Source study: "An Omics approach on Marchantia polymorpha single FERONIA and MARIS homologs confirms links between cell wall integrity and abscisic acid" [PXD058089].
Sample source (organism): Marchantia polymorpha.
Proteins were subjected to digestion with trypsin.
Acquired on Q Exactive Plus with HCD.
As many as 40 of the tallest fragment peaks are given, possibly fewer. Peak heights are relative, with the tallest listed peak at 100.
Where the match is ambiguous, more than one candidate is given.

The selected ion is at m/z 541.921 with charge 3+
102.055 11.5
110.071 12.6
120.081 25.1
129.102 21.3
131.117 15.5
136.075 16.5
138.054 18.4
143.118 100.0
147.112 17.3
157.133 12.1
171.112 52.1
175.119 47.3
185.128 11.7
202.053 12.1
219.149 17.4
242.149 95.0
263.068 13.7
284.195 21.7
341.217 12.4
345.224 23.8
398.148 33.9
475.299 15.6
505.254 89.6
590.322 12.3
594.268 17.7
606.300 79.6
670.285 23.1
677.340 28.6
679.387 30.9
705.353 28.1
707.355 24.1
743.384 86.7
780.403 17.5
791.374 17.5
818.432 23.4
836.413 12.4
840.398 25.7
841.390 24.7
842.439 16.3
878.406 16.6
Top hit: GILAM(+15.99)DESNATC(+57.02)GLR, confident, 99%
Modifications: oxidation on M5 and carbamidomethylation on C12 | Elemental formula: C64H110N20O25S2 | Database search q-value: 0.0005 | Organism: Marchantia polymorpha | Neutral mass: 1622.741 Da | Residues the ladder does not order: G1-I2, A4-E7, G13-L14
Matched peaks: 102.055 (immonium E), 143.118 (a2), 157.133 (int LA-CO), 171.112 (b2), 175.119 (y1), 185.128 (int LA), 263.068 (int M(+15.99)D), 284.195 (b3), 345.224 (y3), 505.254 (y4), 606.300 (y5), 677.340 (y6), 791.374 (y7), 878.406 (y8)